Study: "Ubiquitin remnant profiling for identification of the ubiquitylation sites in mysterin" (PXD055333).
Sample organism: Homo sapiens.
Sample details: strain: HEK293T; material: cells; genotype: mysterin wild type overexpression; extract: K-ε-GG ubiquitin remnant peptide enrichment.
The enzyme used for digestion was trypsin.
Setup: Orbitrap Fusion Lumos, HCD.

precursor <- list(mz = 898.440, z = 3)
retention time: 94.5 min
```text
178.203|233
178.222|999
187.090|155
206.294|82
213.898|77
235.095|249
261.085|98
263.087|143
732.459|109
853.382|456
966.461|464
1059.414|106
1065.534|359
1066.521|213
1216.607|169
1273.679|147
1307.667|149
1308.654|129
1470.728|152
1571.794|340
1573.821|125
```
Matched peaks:
| m/z | ion |
|---|---|
| 853.382 | y7 |
| 966.461 | y8 |
| 1065.534 | y9 |
| 1307.667 | y10 |
| 1470.728 | y11 |
| 1571.794 | y12 |
| 263.087 | b2 |
| 1216.607 | b19²⁺ |
| 235.095 | a2 |
Interpretation: MMETFQQLITYK(+114.04)VISNEFNSR
Match probability: 90%
Backbone bonds with an ion: 8 of 20; From protein: Ubiquitin-protein ligase E3A (UBE3A, Q05086); Location: 339-359; Neutral mass: 2692.298 Da; Stretches of unproven order: E3-I9, S15-N19, S20-R21